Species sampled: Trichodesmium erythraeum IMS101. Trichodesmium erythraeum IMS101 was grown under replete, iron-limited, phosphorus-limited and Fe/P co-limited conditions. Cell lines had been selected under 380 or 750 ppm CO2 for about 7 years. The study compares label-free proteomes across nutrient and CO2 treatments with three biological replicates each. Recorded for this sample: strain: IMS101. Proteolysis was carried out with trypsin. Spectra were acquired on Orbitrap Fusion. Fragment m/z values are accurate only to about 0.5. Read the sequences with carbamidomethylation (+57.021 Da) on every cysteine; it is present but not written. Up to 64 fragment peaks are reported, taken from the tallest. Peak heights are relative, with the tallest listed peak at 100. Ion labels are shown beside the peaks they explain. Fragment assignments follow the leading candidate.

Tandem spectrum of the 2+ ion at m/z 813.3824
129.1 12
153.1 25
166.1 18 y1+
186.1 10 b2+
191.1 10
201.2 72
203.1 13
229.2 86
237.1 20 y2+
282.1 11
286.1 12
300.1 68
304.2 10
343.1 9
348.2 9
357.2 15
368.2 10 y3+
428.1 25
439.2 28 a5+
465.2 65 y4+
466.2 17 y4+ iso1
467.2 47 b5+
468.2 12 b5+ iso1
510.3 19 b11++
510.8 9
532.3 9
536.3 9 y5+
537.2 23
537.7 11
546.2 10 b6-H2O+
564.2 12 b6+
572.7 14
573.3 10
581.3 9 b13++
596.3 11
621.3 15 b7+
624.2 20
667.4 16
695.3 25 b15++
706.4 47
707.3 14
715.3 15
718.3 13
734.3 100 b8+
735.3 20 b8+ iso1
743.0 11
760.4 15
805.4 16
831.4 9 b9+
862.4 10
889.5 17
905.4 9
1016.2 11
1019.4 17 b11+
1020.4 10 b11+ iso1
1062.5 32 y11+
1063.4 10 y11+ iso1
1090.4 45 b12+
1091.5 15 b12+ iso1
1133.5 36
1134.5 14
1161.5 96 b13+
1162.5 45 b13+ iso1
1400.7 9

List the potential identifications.
ANSGHPGLPMGAAPMAF
Match confidence: 99%